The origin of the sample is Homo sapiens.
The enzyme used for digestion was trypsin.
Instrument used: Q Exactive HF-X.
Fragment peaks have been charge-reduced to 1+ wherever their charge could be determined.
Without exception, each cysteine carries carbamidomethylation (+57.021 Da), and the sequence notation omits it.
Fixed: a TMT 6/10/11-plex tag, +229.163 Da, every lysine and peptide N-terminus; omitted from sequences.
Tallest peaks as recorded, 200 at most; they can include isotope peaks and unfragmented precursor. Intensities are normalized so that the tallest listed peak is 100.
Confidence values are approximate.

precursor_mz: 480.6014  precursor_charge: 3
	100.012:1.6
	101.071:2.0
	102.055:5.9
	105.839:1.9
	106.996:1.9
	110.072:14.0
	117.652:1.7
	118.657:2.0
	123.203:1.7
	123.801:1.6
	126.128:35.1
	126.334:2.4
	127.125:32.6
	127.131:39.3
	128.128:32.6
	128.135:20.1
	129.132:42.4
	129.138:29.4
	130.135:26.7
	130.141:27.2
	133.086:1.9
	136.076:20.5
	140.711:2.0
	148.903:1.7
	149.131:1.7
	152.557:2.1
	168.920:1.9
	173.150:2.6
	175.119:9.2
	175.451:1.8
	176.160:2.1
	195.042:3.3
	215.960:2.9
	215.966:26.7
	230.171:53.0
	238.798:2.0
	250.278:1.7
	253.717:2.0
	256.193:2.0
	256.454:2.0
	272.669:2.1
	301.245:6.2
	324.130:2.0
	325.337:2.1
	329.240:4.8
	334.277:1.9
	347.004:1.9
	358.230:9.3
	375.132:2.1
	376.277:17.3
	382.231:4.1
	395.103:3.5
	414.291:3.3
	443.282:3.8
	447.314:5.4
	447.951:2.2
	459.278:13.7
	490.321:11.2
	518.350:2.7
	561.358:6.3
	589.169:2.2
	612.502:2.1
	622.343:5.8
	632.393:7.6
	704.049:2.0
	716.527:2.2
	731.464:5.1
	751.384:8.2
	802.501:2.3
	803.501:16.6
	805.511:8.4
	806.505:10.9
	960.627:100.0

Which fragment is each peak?
y1 +K = 376.277 | y2 +N = 490.321 | y3 +A = 561.358 | b1 +Q = 358.230 | b2 +T = 459.278 | b3 +Y = 622.343 | b4 +E = 751.384 | y3-NH3++ = 272.669 | Q immonium = 101.071 | E immonium = 102.055 | Y immonium = 136.076 | cleaved tag = 230.171 | tag reporter = 126.128 | tag reporter = 127.125 | tag reporter = 127.131 | tag reporter = 128.128 | tag reporter = 128.135 | tag reporter = 129.132 | tag reporter = 129.138 | tag reporter = 130.135 | tag reporter = 130.141

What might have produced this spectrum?
QTYEQANK, 0.99

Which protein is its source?
Disks large homolog 3 (DLG3, Q92796), residues 758 to 765.

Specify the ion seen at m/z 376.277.
The peak at m/z 376.277 belongs to y1, i.e. the last residue (K), charge 1+.

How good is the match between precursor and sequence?
We calculate m/z 480.6013, so the error is +0.1 ppm.